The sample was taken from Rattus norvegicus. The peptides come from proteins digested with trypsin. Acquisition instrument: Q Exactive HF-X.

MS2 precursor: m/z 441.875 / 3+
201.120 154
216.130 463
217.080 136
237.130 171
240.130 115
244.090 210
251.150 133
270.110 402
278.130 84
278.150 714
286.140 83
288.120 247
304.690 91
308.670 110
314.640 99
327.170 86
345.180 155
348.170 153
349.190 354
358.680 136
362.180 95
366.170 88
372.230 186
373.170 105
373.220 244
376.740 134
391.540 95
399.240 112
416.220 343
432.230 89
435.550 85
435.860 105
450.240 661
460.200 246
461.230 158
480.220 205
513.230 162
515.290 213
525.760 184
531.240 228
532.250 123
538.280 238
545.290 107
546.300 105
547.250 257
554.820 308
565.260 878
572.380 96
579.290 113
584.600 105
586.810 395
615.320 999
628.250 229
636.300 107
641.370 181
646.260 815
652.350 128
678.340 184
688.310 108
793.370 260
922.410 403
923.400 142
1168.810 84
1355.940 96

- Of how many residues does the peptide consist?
  The peptide is 12 residues long.

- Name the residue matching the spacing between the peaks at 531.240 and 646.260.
  Between the peaks lies a gap of 115.020, matching aspartate (D), for which the residue mass is 115.027.

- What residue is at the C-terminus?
  Lysine (K)

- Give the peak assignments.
  y2+ 278.150, y3+ 349.190, y4+ 450.240, y5+ 565.260, y6+ 678.340, y7+ 793.370, y8+ 922.410, y9++ 525.760, b5+ 531.240, b6+ 646.260, y4-H2O+ 432.230, y5-H2O+ 547.250, b5-H2O+ 513.230, b6-H2O+ 628.250, p-H2O+++ 435.860, internal KED 373.170, internal SKED 460.200

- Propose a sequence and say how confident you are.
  {"DASKEDIDTAMK": 0.99}

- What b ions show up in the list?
  b5 and b6.

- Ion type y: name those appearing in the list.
  y2, y3, y4, y5, y6, y7, y8 and y9.